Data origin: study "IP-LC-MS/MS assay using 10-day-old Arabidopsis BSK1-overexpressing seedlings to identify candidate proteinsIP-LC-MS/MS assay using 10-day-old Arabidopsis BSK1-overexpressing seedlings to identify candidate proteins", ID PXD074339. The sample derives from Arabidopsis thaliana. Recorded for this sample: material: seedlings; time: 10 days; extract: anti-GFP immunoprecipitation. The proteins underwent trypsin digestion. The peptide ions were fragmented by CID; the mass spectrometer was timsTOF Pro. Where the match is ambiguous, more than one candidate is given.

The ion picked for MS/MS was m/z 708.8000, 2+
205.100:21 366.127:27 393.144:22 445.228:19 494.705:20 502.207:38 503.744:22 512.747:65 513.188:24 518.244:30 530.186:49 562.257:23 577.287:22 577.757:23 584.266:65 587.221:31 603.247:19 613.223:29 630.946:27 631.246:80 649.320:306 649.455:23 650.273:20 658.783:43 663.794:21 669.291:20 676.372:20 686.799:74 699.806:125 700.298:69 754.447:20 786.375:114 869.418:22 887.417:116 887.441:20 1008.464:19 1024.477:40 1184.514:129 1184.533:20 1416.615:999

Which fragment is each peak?
y5 = 649.320; y6 = 786.375; y7 = 887.417; y8 = 1024.477; y8 2+ = 512.747; y9 = 1184.514; b4 = 530.186; b5 = 631.246; y7-H2O = 869.418; y8-H2O 2+ = 503.744; b5-H2O = 613.223; a2 = 205.100; a5 = 603.247; precursor-H2O 2+ = 699.806; precursor-NH3 2+ = 700.298

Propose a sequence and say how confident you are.
TMC[+57.0215]HTHSC[+57.0215]NLR
Match confidence: secure